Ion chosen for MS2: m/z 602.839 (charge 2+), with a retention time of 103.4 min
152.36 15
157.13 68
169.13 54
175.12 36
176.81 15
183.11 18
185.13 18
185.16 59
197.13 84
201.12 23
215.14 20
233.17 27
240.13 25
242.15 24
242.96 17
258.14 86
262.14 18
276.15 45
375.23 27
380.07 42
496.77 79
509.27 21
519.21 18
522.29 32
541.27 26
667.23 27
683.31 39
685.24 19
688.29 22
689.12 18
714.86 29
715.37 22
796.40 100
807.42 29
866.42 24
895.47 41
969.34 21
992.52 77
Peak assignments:
796.40  y7
496.77  y9++
992.52  y9
185.16  a2
895.47  y8
683.31  y6
509.27  y5
Top candidate: LVPVLC(pam)GSAFK [0.90]
Modifications: propionamide on C6; Elemental formula: C56H93N13O14S; Explained intensity: 30%; Backbone bonds with an ion: 5 of 10; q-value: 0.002; Organism: Aquifex aeolicus; Precursor neutral mass: 1203.663 Da; Order not shown by the fragments: L1-V2, G7-K11

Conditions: The origin of the sample is Aquifex aeolicus. Sample conditions: strain: VF5; material: cells; medium: SME mineral medium with H2/CO2 and thiosulfate; time: late exponential phase; extract: soluble fraction. Protein cleavage by trypsin. Instrument: Q Exactive; fragmentation: HCD.